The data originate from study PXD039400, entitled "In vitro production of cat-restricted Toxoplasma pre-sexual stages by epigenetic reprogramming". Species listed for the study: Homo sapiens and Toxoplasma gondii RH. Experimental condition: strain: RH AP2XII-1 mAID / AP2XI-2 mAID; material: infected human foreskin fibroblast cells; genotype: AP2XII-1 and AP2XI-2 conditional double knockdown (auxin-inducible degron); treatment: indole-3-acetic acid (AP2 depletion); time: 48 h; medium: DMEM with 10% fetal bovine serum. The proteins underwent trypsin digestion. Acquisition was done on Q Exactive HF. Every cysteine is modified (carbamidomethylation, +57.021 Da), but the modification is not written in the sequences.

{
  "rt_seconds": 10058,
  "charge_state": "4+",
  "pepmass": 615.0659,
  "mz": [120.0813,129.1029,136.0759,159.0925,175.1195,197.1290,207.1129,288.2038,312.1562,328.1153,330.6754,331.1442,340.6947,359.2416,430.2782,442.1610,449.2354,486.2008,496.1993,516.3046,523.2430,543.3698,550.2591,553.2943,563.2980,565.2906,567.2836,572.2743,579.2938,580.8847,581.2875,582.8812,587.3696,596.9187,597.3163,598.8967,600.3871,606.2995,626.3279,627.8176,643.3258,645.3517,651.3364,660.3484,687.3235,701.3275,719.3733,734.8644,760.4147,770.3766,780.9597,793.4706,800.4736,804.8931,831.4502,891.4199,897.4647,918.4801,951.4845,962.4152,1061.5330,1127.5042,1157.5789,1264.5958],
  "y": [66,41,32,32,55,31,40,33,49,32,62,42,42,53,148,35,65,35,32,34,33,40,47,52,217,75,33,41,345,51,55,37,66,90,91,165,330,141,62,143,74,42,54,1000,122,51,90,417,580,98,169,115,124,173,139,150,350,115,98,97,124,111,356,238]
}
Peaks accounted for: 175.1195 y1; 288.2038 y2; 359.2416 y3; 430.2782 y4; 543.3698 y5; 600.3871 y6; 760.4147 y7; 831.4502 y8; 918.4801 y9; 550.2591 b5; 687.3235 b6; 897.4647 b8; 449.2354 b8^2+; 1157.5789 b10; 579.2938 b10^2+; 627.8176 b11^2+; 734.8644 b13^2+; 770.3766 b14^2+; 804.8931 b15-H2O^2+; 197.1290 internal-PV; 312.1562 internal-PVD; 572.2743 internal-PYPVD; 136.0759 immonium Y
Sequences that fit:
  SPDLHHPLPYPVDASACGLAALR (99%)
Modified residues: only the fixed ones; Chemical formula: C109H169N31O32S; Theoretical neutral mass: 2456.2271 Da; Mass error: +3.0 ppm; Backbone bonds with an ion: 15 of 22; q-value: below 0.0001; Residues whose order the peaks leave open: S1-H5, P7-L8, P9-Y10, V12-D13
Another precursor seems to contribute: CGILHPGEDFLCLEGK [z=3] - 331.1442 b3; 581.2875 b5; 719.3733 y6; 1264.5958 y11